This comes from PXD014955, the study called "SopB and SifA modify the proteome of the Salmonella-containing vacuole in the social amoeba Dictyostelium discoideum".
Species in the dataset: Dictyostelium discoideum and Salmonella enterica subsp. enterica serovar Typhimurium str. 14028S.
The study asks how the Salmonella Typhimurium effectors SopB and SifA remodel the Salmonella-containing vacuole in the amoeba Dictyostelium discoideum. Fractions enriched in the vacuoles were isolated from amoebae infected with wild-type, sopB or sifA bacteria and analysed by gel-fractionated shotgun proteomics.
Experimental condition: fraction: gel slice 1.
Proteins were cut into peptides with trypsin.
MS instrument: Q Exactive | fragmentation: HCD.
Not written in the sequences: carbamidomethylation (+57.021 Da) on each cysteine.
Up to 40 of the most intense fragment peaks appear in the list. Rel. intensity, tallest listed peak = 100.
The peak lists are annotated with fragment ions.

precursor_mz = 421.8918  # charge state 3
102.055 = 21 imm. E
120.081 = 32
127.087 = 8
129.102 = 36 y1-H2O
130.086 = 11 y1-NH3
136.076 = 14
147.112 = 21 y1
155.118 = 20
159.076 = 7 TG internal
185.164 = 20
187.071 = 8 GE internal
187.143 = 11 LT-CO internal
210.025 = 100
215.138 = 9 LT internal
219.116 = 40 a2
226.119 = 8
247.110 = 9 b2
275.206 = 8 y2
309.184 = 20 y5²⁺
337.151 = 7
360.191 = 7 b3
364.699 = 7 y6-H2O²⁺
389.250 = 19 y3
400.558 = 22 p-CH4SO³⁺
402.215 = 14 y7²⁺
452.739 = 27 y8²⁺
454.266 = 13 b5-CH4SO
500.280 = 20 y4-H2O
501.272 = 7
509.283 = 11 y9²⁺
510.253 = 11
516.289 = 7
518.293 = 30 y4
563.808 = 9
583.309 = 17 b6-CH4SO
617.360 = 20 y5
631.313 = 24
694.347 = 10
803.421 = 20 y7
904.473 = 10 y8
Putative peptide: M(ox)VLTGEVENKK (near certain, 99%)
Elemental formula: C53H94N14O19S
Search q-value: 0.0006
Organism: Dictyostelium discoideum